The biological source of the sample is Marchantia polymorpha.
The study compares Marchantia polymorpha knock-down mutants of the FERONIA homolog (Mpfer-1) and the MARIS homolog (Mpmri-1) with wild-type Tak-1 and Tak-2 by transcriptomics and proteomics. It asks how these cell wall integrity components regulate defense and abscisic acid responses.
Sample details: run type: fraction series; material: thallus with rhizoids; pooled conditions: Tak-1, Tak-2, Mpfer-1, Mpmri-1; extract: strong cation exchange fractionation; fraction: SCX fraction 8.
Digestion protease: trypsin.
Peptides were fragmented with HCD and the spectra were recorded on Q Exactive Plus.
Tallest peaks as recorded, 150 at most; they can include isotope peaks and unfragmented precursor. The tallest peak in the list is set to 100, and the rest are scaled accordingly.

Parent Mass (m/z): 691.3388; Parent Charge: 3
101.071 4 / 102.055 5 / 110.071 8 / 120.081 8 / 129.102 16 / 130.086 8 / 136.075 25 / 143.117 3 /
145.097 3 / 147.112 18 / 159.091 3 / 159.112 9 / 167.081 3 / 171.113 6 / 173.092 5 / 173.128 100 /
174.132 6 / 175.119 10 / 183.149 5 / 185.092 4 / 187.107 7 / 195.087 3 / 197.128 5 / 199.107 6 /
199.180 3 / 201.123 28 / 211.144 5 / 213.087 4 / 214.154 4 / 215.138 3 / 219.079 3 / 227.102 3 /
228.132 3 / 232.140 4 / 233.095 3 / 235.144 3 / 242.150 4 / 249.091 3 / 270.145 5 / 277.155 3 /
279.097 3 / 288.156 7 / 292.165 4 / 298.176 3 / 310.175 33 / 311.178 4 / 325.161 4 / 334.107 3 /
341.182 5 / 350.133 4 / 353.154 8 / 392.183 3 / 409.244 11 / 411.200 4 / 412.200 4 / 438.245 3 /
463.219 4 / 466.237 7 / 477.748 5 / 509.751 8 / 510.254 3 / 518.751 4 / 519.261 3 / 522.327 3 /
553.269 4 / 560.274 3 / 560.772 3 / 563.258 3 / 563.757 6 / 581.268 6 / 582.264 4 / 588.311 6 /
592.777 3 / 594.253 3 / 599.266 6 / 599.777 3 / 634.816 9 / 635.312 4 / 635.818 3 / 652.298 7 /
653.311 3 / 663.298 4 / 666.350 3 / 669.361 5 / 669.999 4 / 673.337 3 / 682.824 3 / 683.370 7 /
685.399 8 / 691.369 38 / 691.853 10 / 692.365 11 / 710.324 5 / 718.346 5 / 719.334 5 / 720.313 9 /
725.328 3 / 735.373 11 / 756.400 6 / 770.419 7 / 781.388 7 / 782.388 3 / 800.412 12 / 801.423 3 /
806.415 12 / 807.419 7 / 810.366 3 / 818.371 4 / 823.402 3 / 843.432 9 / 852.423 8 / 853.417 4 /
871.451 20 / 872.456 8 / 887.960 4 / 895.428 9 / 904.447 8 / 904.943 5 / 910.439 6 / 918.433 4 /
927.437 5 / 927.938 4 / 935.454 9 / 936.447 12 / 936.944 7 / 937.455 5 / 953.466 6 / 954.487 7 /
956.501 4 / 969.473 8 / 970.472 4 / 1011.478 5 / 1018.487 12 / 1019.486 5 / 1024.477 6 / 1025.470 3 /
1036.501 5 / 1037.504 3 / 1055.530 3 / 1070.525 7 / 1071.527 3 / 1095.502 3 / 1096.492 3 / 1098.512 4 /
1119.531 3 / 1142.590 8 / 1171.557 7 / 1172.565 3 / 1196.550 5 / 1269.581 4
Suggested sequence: SLSAGHLDATTM[Oxidation]ADYLVYK, probability 0.99
Elemental formula: C91H142N22O31S; Calculated mass: 2070.9932 Da; Precursor error: +0.7 ppm; Explained intensity: 51%; Backbone bonds with an ion: 15 of 18; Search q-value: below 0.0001; Taxon: Marchantia polymorpha; Measured neutral mass: 2070.995 Da; Residues the ladder does not order: S1-L2, A4-H6
Marked peaks: a2 at 173.128, y2 at 310.175, b2 at 201.123, imm. Y at 136.075, y7 at 871.451, y1 at 147.112, y1-H2O at 129.102, y8 at 1018.487, y6 at 800.412, y17²⁺ at 936.447, y3 at 409.244, b10-H2O at 935.454, y1-NH3 at 130.086, y7 iso1 at 872.456, y17-CH4SO²⁺ at 904.447, imm. H at 110.071, internal SAGH at 353.154, y5 at 685.399, b9 at 852.423, y8²⁺ at 509.751, y17²⁺ iso1 at 936.944, y8-CH4SO at 954.487, b3 at 288.156, b8 at 781.388, a2 iso1 at 174.132, b10 at 953.466, y8-CH4SO²⁺ at 477.748, y8 iso1 at 1019.486, b4-H2O at 341.182, b3-H2O at 270.145, internal AT at 173.092, b11-H2O at 1036.501, y17-H2O²⁺ at 927.437, y17-CH4SO²⁺ iso1 at 904.943, b11-H2O²⁺ at 518.751, y17-H2O²⁺ iso1 at 927.938, b6 at 553.269, y2-H2O at 292.165, internal ADY at 350.133, internal ADYL at 463.219, prec-CH4SO³⁺ at 669.999, y2 iso1 at 311.178, y9 at 1119.531, b11-H2O iso1 at 1037.504, internal GH at 195.087, internal YL at 277.155, internal AT-CO at 145.097, internal DYL at 392.183, y8²⁺ iso1 at 510.254, b7 at 666.350, internal TM[Oxidation] at 249.091, y9²⁺ at 560.274, y4 at 522.327, internal DY at 279.097, b8 iso1 at 782.388, internal M[Oxidation]A at 219.079, internal M[Oxidation]AD at 334.107, y9²⁺ iso1 at 560.772